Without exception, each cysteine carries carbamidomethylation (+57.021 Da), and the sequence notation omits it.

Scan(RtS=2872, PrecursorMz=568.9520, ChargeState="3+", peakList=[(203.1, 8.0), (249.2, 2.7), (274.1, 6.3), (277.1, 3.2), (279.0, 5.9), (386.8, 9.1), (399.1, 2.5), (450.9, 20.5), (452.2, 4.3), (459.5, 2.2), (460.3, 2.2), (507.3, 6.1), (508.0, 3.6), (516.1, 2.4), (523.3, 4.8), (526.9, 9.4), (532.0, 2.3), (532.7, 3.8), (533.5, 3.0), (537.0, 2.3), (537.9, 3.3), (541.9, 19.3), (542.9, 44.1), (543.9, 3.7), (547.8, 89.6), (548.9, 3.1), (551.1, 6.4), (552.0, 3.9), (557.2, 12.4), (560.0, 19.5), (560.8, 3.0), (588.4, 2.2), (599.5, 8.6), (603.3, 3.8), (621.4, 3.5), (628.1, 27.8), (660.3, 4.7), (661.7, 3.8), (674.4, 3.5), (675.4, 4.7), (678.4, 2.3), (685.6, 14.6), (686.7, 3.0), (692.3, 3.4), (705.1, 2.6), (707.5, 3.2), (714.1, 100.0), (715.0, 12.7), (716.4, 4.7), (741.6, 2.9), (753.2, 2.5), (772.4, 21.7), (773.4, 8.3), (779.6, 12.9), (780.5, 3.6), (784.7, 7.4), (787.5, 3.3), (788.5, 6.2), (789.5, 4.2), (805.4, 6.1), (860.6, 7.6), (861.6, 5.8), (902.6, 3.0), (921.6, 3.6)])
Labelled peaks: y2+ +VR at 274.1, y4+ +GE at 460.3, y5+ +Q at 588.4, y6+ +S at 675.4, y7+ +P at 772.4, y7++ at 386.8, y8++ +K at 450.9, y10++ +AI at 542.9, y11++ +I at 599.5, y12++ +G at 628.1, y13++ +D at 685.6, y14++ +G at 714.1, y15++ +M at 779.6, b2+ +M[Oxidation]M at 279.0, b7+ at 692.3, b8+ +I at 805.4, b14++ at 716.4, y7+ isotope at 773.4
Leading candidate: M[Oxidation]MGDGIAIKPSQGEVR [favoured] or MM[Oxidation]GDGIAIKPSQGEVR [outside chance]
Localization is not certain.
Protein match: PTS system glucose-specific EIICBA component (ptsG, A6QDH3); Position in protein: 558-573; Taxon: Staphylococcus aureus; Neutral mass: 1703.834 Da

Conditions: The sample was obtained from Staphylococcus aureus subsp. aureus str. Newman. Conditions of this sample: strain: Newman; material: cells; medium: chemically defined medium without methionine; treatment: methionine addition after methionine deprivation; dose: 10 mM methionine; time: 60 min after methionine addition; method: Orbitrap Elite, label-free. Digestion protease: trypsin. The fragments were produced by CID. The fragment scans are low resolution (about ±0.5 m/z).